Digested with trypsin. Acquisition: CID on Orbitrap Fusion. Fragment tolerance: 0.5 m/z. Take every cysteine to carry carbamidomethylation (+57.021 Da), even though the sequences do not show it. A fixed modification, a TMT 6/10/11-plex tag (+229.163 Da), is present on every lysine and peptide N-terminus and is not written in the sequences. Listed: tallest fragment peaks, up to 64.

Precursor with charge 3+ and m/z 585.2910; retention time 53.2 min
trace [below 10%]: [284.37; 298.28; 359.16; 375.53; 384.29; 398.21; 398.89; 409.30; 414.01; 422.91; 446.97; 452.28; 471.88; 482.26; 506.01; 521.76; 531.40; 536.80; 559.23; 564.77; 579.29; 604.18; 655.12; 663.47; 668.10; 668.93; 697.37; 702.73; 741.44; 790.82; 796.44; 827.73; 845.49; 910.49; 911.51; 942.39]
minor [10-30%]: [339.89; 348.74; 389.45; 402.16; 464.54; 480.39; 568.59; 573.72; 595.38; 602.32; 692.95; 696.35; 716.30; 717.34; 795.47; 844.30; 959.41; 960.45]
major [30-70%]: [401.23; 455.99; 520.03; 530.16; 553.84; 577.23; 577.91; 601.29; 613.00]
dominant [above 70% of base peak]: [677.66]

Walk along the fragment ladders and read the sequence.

The precursor ion at m/z 585.2910 carries charge 3+, so its neutral mass is 1752.851 Da.

From the C-terminus, the y series, with water plus one proton (19.018) as its origin:
y ion 401.23: +382.21 = an open gap
y ion 530.16: +128.93 = E
y ion 601.29: +71.13 = A
y ion 716.30: +115.01 = D
y ion 844.30: +128.00 = Q
y ion 959.41: +115.11 = D
The gap from the last y ion to the whole peptide (MH+) is 794.45, which corresponds to an open gap

b ions in order from the N-terminus, measured from a proton (1.007):
b2 482.26: +481.25 = a gap that fits D + H, after taking off the terminal +229.16 (order open)
b3 595.38: +113.12 = L/I
b4 696.35: +100.97 = T
b5 795.47: +99.12 = V
b6 910.49: +115.02 = D

That gives [481.25]LTVDQDAE[382.21]; these steps do not settle the rest. Read L as L or I.

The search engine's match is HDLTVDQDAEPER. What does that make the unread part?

- [TMT6plex]-HD: calculated 481.249, observed 481.25
- PER: calculated 382.196, observed 382.21
Whole peptide: calculated 1752.848 Da, measured 1752.851.

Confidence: 99%
Annotation: b10++ at 677.66 | y3 at 401.23 | b6++ at 455.99 | b7++ at 520.03 | b8++ at 577.23 | y5 at 601.29 | y4 at 530.16 | b9++ at 613.00 | y6 at 716.30 | y8 at 959.41 | b4 at 696.35 | b5 at 795.47 | y3 iso1 at 402.16 | y8 iso1 at 960.45 | y5 iso1 at 602.32 | y7 at 844.30 | y8++ at 480.39 | y6 iso1 at 717.34 | b4++ at 348.74 | b3 at 595.38 | b2 at 482.26 | b5 iso1 at 796.44 | y7 iso1 at 845.49 | y7++ at 422.91 | b4 iso1 at 697.37 | b6 at 910.49 | b5++ at 398.21 | y8-NH3 at 942.39 | b6 iso1 at 911.51